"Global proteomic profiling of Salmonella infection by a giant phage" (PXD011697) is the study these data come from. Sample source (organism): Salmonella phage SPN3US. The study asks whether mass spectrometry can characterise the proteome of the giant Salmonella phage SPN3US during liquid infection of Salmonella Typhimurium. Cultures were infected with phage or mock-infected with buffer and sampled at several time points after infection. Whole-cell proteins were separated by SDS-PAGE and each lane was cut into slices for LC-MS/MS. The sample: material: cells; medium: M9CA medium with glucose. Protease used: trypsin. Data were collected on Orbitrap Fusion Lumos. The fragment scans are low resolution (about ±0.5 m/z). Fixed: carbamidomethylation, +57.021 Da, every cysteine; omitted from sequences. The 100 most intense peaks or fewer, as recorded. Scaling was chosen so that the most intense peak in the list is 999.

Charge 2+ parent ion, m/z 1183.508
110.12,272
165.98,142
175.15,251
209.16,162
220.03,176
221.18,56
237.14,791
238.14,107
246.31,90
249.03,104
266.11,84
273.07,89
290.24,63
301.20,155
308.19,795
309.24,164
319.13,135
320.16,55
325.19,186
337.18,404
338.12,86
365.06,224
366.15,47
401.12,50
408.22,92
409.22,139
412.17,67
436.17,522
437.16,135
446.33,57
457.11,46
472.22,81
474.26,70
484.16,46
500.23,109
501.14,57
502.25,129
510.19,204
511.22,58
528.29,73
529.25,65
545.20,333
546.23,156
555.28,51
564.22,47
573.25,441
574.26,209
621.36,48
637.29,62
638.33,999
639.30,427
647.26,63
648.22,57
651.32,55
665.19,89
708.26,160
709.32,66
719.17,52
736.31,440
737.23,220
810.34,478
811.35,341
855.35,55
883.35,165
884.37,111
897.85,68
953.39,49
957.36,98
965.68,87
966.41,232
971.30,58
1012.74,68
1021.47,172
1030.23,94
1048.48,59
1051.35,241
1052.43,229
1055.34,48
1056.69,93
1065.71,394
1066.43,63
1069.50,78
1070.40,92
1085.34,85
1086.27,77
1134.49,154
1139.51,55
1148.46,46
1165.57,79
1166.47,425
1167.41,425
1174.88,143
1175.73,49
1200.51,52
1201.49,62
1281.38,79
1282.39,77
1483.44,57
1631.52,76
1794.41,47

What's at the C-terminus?
Arginine, i.e. R.

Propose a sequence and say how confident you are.
VHAQHYFSDDN[-17.0265]GSDGDKTYAR - 90%

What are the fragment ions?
{"110.12": "Imm-H", "175.15": "y1", "209.16": "a2", "220.03": "b2-17", "237.14": "b2", "246.31": "y2", "290.24": "b3-18", "308.19": "b3", "408.22": "a4", "409.22": "y3", "436.17": "b4", "437.16": "b4 13C", "510.19": "y4", "511.22": "y4 13C", "545.20": "a5", "555.28": "b5-18", "573.25": "b5", "574.26": "b5 13C", "621.36": "y5-17", "638.33": "y5", "639.30": "y5 13C", "708.26": "a6", "719.17": "b6-17", "736.31": "b6", "737.23": "b6 13C", "810.34": "y7", "855.35": "a7", "883.35": "b7", "884.37": "b7 13C", "953.39": "b8-17", "1030.23": "y18^2", "1051.35": "y10-18", "1065.71": "y19^2", "1069.50": "y10", "1085.34": "b9", "1148.46": "y11-18", "1166.47": "y11", "1200.51": "b10", "1281.38": "y12", "1282.39": "y12 13C", "1483.44": "y14"}